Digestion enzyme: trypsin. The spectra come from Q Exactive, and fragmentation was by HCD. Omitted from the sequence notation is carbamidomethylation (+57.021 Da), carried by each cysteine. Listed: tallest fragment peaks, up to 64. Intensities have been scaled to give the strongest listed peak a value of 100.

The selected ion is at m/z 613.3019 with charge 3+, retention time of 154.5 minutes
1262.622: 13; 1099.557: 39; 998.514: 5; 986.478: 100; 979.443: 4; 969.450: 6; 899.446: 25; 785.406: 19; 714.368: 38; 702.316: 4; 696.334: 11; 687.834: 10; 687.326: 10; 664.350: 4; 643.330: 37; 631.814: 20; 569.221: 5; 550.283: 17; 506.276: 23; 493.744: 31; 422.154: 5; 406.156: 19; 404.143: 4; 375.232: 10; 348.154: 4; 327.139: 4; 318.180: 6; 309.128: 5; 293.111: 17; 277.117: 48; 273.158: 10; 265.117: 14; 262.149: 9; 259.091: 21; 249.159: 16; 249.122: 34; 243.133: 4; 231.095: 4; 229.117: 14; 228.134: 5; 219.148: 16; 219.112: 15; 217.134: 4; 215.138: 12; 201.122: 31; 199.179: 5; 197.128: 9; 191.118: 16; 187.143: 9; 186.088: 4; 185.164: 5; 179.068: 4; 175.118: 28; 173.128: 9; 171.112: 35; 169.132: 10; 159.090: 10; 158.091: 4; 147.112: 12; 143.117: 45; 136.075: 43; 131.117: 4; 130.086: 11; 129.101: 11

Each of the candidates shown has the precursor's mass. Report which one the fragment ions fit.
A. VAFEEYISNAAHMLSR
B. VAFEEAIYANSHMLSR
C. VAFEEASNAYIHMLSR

Candidate A, VAFEEYISNAAHMLSR. Match counts for b and y ions: 17 for A, 10 for B and 10 for C.

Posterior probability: 99%
Peak assignments:
175.118 y(1)
262.149 y(2)
375.232 y(3)
506.276 y(4)
643.330 y(5)
714.368 y(6)
785.406 y(7)
899.446 y(8)
986.478 y(9)
493.744 y(9) 2+
1099.557 y(10)
550.283 y(10) 2+
1262.622 y(11)
631.814 y(11) 2+
696.334 y(12) 2+
171.112 b(2)
318.180 b(3)
158.091 y(1)-NH3
969.450 y(9)-NH3
687.326 y(12)-H2O 2+
143.117 a(2)
173.128 int(IS-CO)
186.088 int(NA)
191.118 int(AF-CO)
201.122 int(IS)
219.112 int(AF)
231.095 int(EE-CO)
249.122 int(FE-CO)
259.091 int(EE)
265.117 int(EY-CO)
277.117 int(FE)
293.111 int(EY)
348.154 int(AFE)
404.143 int(EEY-H2O)
406.156 int(FEE)
422.154 int(EEY)
569.221 int(FEEY)
136.075 imm Y